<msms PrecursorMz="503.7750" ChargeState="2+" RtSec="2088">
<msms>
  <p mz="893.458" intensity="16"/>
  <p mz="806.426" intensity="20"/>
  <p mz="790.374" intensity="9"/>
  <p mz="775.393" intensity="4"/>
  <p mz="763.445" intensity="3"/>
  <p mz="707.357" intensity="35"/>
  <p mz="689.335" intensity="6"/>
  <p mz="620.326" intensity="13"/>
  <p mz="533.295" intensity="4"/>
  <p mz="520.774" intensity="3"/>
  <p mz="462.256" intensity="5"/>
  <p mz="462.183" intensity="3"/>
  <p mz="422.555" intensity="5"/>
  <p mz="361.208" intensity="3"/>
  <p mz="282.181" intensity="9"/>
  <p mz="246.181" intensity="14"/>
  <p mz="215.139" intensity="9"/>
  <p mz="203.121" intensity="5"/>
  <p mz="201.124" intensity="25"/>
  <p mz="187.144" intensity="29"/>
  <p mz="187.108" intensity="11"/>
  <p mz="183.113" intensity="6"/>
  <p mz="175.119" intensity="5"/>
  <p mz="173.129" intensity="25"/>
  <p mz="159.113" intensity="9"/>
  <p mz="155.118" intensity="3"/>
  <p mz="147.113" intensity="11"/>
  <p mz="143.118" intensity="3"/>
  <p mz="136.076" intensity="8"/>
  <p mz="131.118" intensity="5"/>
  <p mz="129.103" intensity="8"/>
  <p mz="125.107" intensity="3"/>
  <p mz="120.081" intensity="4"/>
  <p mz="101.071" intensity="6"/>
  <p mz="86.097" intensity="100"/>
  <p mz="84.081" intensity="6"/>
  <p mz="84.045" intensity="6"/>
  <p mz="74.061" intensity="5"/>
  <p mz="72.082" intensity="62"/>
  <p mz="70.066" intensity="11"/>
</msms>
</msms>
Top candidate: LSVSSATDVK
ID confidence: secure, 99%
Modified residues: none | Theoretical neutral mass: 1005.5342 Da | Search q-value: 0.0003 | Observed mass: 1005.535 Da | Residues the ladder does not order: none
What each peak is: 86.097 is L/I immonium, 72.082 is V immonium, 707.357 is y7, 201.124 is b2, 173.129 is a2, 806.426 is y8, 893.458 is y9, 246.181 is y2, 620.326 is y6, 187.108 is int SV, 147.113 is y1, 159.113 is int SV-CO, 282.181 is b3-H2O, 129.103 is y1-H2O, 84.081 is K-NH3 immonium, 183.113 is b2-H2O, 462.256 is y4, 74.061 is T immonium, 533.295 is y5, 361.208 is y3

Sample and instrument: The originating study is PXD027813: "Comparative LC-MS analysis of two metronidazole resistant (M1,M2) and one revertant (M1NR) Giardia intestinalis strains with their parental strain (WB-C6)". The sample material stems from Giardia lamblia ATCC 50803. Trophozoites grown to 80% confluence in TYI-S-33, PBS-washed pellets lysed in octyl glucopyranoside/6 M urea, reduced, alkylated, on-filter trypsin digest; label-free 150 min C18 reversed-phase gradient on Q Exactive Plus Orbitrap. Protein cleavage by trypsin. For these measurements the instrument was Q Exactive Plus and fragmentation was done by HCD.